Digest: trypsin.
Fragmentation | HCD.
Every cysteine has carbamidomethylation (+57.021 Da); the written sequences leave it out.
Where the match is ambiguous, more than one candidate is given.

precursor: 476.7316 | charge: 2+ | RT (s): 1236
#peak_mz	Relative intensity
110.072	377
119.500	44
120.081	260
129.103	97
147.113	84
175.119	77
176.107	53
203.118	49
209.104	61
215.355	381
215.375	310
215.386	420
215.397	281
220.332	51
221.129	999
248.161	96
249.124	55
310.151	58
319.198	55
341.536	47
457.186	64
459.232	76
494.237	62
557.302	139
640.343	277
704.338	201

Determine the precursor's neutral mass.
Subtract 1.00728 from the m/z and multiply the result by 2: 951.449 Da.

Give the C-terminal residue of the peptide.
K, lysine.

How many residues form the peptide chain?
Its length is 8 residues.

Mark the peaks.
  147.11 y1
  248.16 y2
  319.20 y3
  557.30 y5
  704.34 y6
  249.12 b2
  129.10 y1-18
  640.34 y6-64
  221.13 a2
  209.10 internal-HA
  310.15 internal-THA
  457.19 internal-M[Oxidation]THA
  110.07 Imm-H
  120.08 Imm-F

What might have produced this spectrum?
TFM[Oxidation]THATK (firm, 99%)

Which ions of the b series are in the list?
b2.

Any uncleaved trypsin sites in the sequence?
The peptide contains none.

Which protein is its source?
Cleavage and polyadenylation specificity factor subunit 3 (CPSF3, Q9UKF6, Homo sapiens), residues 93 to 100 (shared; other genes: 1).